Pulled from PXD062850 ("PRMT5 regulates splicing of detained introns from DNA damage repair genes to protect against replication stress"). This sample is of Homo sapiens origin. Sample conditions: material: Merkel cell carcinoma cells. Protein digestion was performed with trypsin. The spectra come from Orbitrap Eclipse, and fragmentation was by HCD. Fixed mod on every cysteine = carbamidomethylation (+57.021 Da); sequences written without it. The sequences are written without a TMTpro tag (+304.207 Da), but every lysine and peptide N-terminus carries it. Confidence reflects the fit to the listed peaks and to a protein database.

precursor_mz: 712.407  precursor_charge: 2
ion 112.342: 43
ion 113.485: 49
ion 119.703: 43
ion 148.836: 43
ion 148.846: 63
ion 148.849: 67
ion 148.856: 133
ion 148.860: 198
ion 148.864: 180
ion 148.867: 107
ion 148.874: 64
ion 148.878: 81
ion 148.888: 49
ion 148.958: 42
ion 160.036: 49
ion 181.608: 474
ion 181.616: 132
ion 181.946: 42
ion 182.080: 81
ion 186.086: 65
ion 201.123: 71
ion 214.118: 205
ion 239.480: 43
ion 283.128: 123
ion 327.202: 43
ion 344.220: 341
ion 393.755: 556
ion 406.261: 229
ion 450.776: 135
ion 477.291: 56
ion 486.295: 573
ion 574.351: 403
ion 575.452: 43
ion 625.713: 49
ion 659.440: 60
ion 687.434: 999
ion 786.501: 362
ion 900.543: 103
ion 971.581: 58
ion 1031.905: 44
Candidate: TPALVNAAVTY
Confidence: 99%
Mods: only the fixed ones | Calculated monoisotopic mass: 1422.8043 Da | Bond coverage: 8 of 10 | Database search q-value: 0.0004 | Termini: one end was not made by the enzyme | Order not fixed by the main ion series: P2-A3, A8-V9
Ions assigned: [(182.080, "y1"), (283.128, "y2"), (327.202, "internal-LVN"), (406.261, "b1"), (574.351, "b3"), (659.440, "a4"), (687.434, "b4"), (786.501, "b5"), (900.543, "b6"), (971.581, "b7")]